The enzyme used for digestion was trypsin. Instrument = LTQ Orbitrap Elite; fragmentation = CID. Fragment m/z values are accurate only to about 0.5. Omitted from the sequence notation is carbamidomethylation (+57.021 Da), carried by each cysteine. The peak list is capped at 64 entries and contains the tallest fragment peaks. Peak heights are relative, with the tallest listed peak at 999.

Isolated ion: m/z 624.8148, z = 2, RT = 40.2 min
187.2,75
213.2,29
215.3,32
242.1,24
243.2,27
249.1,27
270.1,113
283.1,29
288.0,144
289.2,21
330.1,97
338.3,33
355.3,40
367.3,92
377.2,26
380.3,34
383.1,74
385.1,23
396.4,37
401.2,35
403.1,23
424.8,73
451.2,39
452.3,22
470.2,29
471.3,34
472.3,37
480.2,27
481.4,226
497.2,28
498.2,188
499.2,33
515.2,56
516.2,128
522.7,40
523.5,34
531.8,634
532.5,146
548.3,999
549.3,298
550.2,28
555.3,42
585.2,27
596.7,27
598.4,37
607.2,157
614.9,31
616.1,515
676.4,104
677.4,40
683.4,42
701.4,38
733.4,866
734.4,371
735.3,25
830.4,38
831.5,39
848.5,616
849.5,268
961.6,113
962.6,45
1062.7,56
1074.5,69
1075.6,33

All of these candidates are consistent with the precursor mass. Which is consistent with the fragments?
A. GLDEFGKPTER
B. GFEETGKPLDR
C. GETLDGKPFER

Answer: C, GETLDGKPFER. How many b and y ions match? 2 for A, 5 for B and 19 for C.

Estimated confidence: firm
Peaks accounted for:
y4: 548.3
y6: 733.4
y9 2+: 531.8
y7: 848.5
prec-H2O 2+: 616.1
y6 M+1: 734.4
y4 M+1: 549.3
y7 M+1: 849.5
y8 2+: 481.4
b5-H2O: 498.2
b3: 288.0
b5: 516.2
b3-H2O: 270.1
y8: 961.6
y5: 676.4
y6 2+: 367.3
b2: 187.2
b4-H2O: 383.1
y7 2+: 424.8
b10: 1074.5
y9: 1062.7
y8 M+1: 962.6
b6-H2O: 555.3
b7-H2O: 683.4
y5 M+1: 677.4
y3: 451.2
y7-NH3: 831.5
b7: 701.4
y7-H2O: 830.4
b4: 401.2
b10 M+1: 1075.6
b5-H2O M+1: 499.2